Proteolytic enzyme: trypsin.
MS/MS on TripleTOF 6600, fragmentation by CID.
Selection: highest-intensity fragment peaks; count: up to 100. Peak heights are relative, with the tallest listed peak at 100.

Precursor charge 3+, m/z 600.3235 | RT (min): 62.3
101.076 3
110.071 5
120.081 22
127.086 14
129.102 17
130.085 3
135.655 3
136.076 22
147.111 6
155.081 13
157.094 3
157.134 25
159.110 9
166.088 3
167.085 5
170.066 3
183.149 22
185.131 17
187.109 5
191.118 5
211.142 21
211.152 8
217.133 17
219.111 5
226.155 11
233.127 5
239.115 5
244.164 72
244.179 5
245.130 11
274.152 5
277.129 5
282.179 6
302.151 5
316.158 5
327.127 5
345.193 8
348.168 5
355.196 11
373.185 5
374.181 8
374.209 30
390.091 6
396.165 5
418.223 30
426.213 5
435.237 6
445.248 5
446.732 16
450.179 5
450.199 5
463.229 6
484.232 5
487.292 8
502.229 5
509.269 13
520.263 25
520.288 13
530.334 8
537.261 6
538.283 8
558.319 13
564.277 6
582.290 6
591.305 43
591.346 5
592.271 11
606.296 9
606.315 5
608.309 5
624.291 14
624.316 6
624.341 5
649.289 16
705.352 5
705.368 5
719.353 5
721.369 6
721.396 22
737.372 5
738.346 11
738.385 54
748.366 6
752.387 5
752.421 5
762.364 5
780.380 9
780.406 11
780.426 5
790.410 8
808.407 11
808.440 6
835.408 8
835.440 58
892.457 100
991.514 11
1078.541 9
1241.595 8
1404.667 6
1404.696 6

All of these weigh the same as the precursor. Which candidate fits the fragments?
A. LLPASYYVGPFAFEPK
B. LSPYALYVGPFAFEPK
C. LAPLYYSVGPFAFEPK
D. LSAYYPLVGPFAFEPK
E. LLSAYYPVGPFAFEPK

Result: C, LAPLYYSVGPFAFEPK. The b and y ion matches total 12 for A, 11 for B, 17 for C, 11 for D and 11 for E.

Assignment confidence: very strong
Marked peaks:
m/z 147.11: y1
m/z 244.16: y2
m/z 187.11: y3++
m/z 591.31: y5
m/z 738.39: y6
m/z 835.44: y7
m/z 418.22: y7++
m/z 892.46: y8
m/z 446.73: y8++
m/z 991.51: y9
m/z 1078.54: y10
m/z 1404.70: y12
m/z 185.13: b2
m/z 282.18: b3
m/z 558.32: b5
m/z 721.40: b6
m/z 808.44: b7
m/z 129.10: y1-H2O
m/z 130.09: y1-NH3
m/z 226.16: y2-H2O
m/z 355.20: y3-H2O
m/z 721.37: y6-NH3
m/z 790.41: b7-H2O
m/z 157.13: a2
m/z 530.33: a5
m/z 780.43: a7
m/z 127.09: int(GP-CO)
m/z 155.08: int(GP)
m/z 191.12: int(FA-CO)
m/z 217.13: int(PF-CO)
m/z 219.11: int(FA)
m/z 245.13: int(PF)
m/z 302.15: int(GPF)
m/z 373.19: int(GPFA)
m/z 374.21: int(PLY)
m/z 445.25: int(APLY)
m/z 120.08: immonium F
m/z 136.08: immonium Y